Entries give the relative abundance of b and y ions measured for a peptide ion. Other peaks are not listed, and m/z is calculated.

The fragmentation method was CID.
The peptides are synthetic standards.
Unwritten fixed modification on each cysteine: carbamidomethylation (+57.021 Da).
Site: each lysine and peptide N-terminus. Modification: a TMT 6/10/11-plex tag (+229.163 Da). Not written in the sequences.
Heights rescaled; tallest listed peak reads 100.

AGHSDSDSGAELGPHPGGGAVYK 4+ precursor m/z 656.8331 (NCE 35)
248.15 10 = b3++
349.18 20 = b5++
376.28 40 = y1
383.74 10 = y5++
392.69 20 = b6++
450.21 50 = b7++
489.28 30 = y8++
493.72 30 = b8++
495.29 20 = b3
522.23 30 = b9++
539.34 50 = y2
549.92 30 = b15+++
557.81 50 = y9++
606.34 30 = y10++
614.32 10 = y17+++
620.29 30 = b18+++
622.27 60 = b11++
634.85 100 = y11++
638.41 40 = y3
639.30 30 = b19+++
643.33 10 = y18+++
678.82 20 = b12++
691.39 50 = y12++
696.00 20 = b21+++
707.33 20 = b13++
755.91 40 = y13++
756.37 20 = y21+++
791.43 40 = y14++
819.94 70 = y15++
823.49 20 = y6
824.38 30 = b15++
863.46 80 = y16++
920.97 20 = y17++
964.49 30 = y18++
977.56 30 = y8
993.96 20 = b20++

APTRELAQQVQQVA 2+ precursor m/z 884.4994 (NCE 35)
301.21 5 = b1
398.26 3 = b2
484.79 1 = b7++
548.82 2 = b8++
612.85 12 = b9++
655.41 3 = b4
662.38 11 = b10++
672.37 1 = y6
726.41 30 = b11++
784.45 3 = b5
790.44 100 = b12++
839.98 89 = b13++
871.46 1 = y8
897.54 3 = b6
968.57 6 = b7
1096.63 6 = b8
1224.69 5 = b9
1323.76 8 = b10
1451.82 6 = b11
1467.79 5 = y13

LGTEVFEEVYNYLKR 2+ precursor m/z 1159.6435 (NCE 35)
343.25 8 = b1
400.28 8 = b2
501.32 16 = b3
532.38 13 = y2
592.85 5 = y7++
630.37 76 = b4
645.46 13 = y3
729.43 53 = b5
795.43 5 = y10++
808.52 26 = y4
844.96 16 = y11++
876.50 39 = b6
909.49 5 = y12++
922.57 45 = y5
960.01 8 = y13++
988.52 34 = y14++
1005.55 74 = b7
1072.59 71 = b14++
1085.63 74 = y6
1134.59 82 = b8
1184.70 68 = y7
1233.66 55 = b9
1313.74 82 = y8
1396.72 26 = b10
1442.78 47 = y9
1510.76 26 = b11
1589.85 100 = y10
1673.83 18 = b12
1688.92 68 = y11
1786.91 21 = b13
1817.96 21 = y12
1919.01 8 = y13
1976.03 50 = y14

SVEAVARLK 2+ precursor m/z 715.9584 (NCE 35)
317.20 35 = b1
376.28 96 = y1
416.27 30 = b2
443.81 61 = y6++
471.78 57 = b7++
489.36 74 = y2
528.32 22 = b8++
545.31 100 = b3
557.86 17 = y8++
616.35 83 = b4
645.46 22 = y3
786.46 70 = b6
815.57 30 = y5
886.60 96 = y6
942.56 43 = b7
1015.65 74 = y7
1055.64 43 = b8
1114.71 43 = y8

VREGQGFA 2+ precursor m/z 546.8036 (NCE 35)
237.12 10 = y2
294.14 15 = y3
329.24 8 = b1
336.21 10 = b4++
382.69 4 = y7++
400.23 26 = b5++
422.20 3 = y4
428.75 100 = b6++
479.22 4 = y5
485.34 14 = b2
502.28 73 = b7++
608.27 1 = y6
614.38 7 = b3
671.40 10 = b4
764.37 15 = y7
799.46 8 = b5
856.48 12 = b6
1003.55 1 = b7

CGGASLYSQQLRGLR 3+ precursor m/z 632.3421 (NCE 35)
251.17 1 = y4++
288.20 1 = y2
345.22 12 = y3
371.74 3 = y6++
390.20 7 = b1
435.77 1 = y7++
447.22 6 = b2
479.28 4 = y8++
501.33 1 = y4
504.24 10 = b3
560.81 6 = y9++
575.28 16 = b4
614.41 16 = y5
617.36 24 = y10++
660.87 7 = y11++
662.31 31 = b5
696.39 4 = y12++
724.90 4 = y13++
742.47 3 = y6
753.41 36 = y14++
775.40 51 = b6
804.41 22 = b13++
860.95 40 = b14++
870.53 100 = y7
938.46 12 = b7
957.56 3 = y8
1025.49 4 = b8
1153.55 1 = b9

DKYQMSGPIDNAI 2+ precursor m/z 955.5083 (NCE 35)
345.20 6 = b1
606.33 5 = b6++
634.84 9 = b7++
642.35 2 = y6
683.37 6 = b8++
699.37 3 = y7
702.46 3 = b2
739.91 22 = b9++
786.40 2 = y8
797.42 100 = b10++
854.44 52 = b11++
865.52 5 = b3
889.96 78 = b12++
917.44 3 = y9
993.58 8 = b4
1124.62 11 = b5
1208.56 1 = y11
1211.65 9 = b6
1268.67 9 = b7
1478.81 3 = b9
1565.82 4 = y12
1593.83 1 = b10

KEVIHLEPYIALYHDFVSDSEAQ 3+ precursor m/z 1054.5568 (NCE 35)
358.74 11 = b2++
408.27 9 = b3++
434.19 2 = y4
464.82 11 = b4++
533.34 53 = b5++
549.22 2 = y5
567.74 2 = y10++
587.43 5 = b1
589.89 33 = b6++
636.25 5 = y6
654.41 100 = b7++
702.93 7 = b8++
716.47 14 = b2
735.32 5 = y7
741.33 4 = y13++
784.47 32 = b9++
797.87 4 = y14++
815.54 14 = b3
841.01 47 = b10++
876.53 79 = b11++
879.40 7 = y15++
882.38 9 = y8
928.62 25 = b4
933.07 63 = b12++
992.45 5 = y17++
997.41 5 = y9
1014.60 47 = b13++
1065.68 9 = b5
1083.13 18 = b14++
1117.52 7 = y19++
1134.47 18 = y10
1140.64 60 = b15++
1174.07 7 = y20++
1178.77 11 = b6
1214.18 40 = b16++
1223.60 2 = y21++
1263.71 91 = b17++
1288.12 2 = y22++
1297.53 16 = y11
1307.23 5 = b18++
1307.81 32 = b7
1364.74 42 = b19++
1404.86 4 = b8
1408.26 5 = b20++
1410.62 7 = y12
1472.78 37 = b21++
1481.65 12 = y13
1508.30 60 = b22++
1594.74 4 = y14
1681.01 2 = b10
1752.05 2 = b11
1854.85 19 = y16
1983.90 4 = y17

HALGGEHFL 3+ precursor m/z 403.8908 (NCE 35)
184.12 4 = b1++
219.64 12 = b2++
273.14 5 = y4++
276.18 24 = b3++
279.17 20 = y2
301.65 8 = y5++
304.69 12 = b4++
330.16 3 = y6++
333.20 2 = b5++
367.23 37 = b1
386.70 14 = y7++
397.72 9 = b6++
416.23 2 = y3
422.22 2 = y8++
438.27 70 = b2
466.25 100 = b7++
539.79 11 = b8++
545.27 2 = y4
551.35 4 = b3
602.29 8 = y5
608.37 1 = b4
659.31 80 = y6
772.40 5 = y7
794.44 9 = b6

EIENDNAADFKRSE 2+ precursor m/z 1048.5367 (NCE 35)
359.21 9 = b1
472.30 8 = b2
601.34 14 = b3
633.84 12 = y9++
691.35 1 = y10++
715.38 10 = b4
748.45 13 = y4
812.89 4 = y12++
830.41 81 = b5
853.44 5 = b11++
869.43 19 = y13++
895.52 100 = y5
931.49 11 = b12++
944.45 9 = b6
975.01 11 = b13++
1010.55 16 = y6
1015.49 17 = b7
1081.58 7 = y7
1086.53 7 = b8
1152.62 7 = y8
1201.55 72 = b9
1266.66 64 = y9
1348.62 3 = b10
1381.69 4 = y10
1495.73 9 = y11
1624.78 3 = y12
1705.88 1 = b11
1737.86 4 = y13